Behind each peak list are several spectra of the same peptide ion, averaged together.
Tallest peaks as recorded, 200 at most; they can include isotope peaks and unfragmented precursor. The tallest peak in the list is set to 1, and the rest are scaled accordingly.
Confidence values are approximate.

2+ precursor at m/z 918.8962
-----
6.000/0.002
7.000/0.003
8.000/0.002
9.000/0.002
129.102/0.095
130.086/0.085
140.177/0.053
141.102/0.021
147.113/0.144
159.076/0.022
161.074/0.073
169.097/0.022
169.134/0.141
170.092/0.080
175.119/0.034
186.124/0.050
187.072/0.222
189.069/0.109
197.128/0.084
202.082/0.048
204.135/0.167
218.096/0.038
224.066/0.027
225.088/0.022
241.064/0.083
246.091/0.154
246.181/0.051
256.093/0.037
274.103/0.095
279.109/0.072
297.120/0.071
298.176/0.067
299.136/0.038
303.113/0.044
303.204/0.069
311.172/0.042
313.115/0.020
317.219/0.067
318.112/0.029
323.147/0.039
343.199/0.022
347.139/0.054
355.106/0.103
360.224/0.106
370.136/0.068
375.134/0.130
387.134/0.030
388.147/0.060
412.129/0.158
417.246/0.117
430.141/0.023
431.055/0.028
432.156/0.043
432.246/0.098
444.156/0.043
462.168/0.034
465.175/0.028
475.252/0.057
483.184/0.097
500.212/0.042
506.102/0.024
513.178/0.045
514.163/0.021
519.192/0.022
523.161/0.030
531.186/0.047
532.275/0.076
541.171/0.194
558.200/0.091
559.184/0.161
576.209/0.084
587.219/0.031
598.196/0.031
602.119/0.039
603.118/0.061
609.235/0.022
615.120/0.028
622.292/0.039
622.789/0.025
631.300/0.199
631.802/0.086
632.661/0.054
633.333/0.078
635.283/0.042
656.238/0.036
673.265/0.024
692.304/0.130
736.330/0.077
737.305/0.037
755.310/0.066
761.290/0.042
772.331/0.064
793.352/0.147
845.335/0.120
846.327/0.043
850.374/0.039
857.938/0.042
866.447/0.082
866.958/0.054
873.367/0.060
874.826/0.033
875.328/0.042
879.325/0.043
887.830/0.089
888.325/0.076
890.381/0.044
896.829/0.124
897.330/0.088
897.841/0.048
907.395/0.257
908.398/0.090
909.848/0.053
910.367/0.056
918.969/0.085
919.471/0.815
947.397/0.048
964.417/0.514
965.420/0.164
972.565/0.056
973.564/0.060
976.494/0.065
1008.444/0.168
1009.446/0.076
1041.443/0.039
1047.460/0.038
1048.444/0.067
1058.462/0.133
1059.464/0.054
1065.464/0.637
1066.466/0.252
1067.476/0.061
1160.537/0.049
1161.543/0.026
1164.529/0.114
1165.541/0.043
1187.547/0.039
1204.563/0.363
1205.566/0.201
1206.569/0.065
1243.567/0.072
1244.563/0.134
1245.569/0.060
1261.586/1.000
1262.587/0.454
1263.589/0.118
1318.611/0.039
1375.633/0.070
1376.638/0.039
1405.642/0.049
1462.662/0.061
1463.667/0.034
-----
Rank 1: GMGESNPVTGNTC(cam)D(cam)NVK (95%)
Mods: carbamidomethylation on C13 and carbamidomethylation on D14
Explained intensity: 55%
Bonds covered: 16 of 16
Protein: Outer membrane protein A (ompA, P0A910)
Taxon: Escherichia coli
Residues the ladder does not order: none
Labelled peaks: y1 147.11 | y2 246.18 | y3 360.22 | y4 532.28 | y5 692.30 | y6 793.35 | y7 907.40 | y8 964.42 | y9 1065.46 | y10 1164.53 | y11 1261.59 | y11 2+ 631.30 | y12 1375.63 | y13 1462.66 | y16 2+ 890.38 | b2 189.07 | b3 246.09 | b4 375.13 | b5 462.17 | b6 576.21 | b7 673.27 | b8 772.33 | y1-H2O 129.10 | y1-NH3 130.09 | y3-NH3 343.20 | y8-NH3 947.40 | y9-H2O 1047.46 | y9-NH3 1048.44 | y11-H2O 1243.57 | y11-NH3 1244.56 | y11-H2O 2+ 622.29 | b5-H2O 444.16 | b6-H2O 558.20 | b6-NH3 559.18 | b7-NH3 656.24 | b8-NH3 755.31 | a2 161.07 | a3 218.10 | a4 347.14 | internal TG 159.08 | internal PV-CO 169.13 | internal GE 187.07 | internal PV 197.13 | internal SN 202.08 | internal GES-H2O 256.09 | internal GES 274.10 | internal PVT 298.18 | internal SNP 299.14 | internal NPV 311.17 | internal MGE 318.11 | internal GESN 388.15 | y11-H2O 2+ M+1 622.79 | y11 2+ M+1 631.80 | y7 M+1 908.40 | y8 M+1 965.42 | y9 M+1 1066.47 | y9 M+2 1067.48 | y10 M+1 1165.54 | y11-NH3 M+1 1245.57 | y11 M+1 1262.59 | y11 M+2 1263.59 | y12 M+1 1376.64 | y13 M+1 1463.67

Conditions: The origin of the sample is Escherichia coli. MS/MS fragmentation: HCD.